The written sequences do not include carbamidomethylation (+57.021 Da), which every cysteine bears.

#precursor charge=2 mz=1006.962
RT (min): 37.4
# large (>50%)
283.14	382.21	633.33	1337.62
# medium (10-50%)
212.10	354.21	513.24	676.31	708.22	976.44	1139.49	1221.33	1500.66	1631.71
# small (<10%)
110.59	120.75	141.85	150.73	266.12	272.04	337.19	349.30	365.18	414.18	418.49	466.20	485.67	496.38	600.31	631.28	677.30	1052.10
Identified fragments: y5 633.33, y9 976.44, y10 +Y 1139.49, y12 +PT 1337.62, y13 +Y 1500.66, y14 +M 1631.71, b2 +PN 212.10, b3 +A 283.14, b4 +V 382.21, b5 +M 513.24, b6 +Y 676.31, b4-NH3 365.18, a4 354.21
Shortlist: {"PNAVMYPTYGNGDPQNFK": "90%"}
PTMs: none; Elemental formula: C90H129N23O28S; Theoretical neutral mass: 2011.9098 Da; Bonds covered: 8 of 17; From protein: Matrilysin (MMP7, P09237); Taxon: Homo sapiens

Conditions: Source organism: Homo sapiens. Fragmentation | HCD.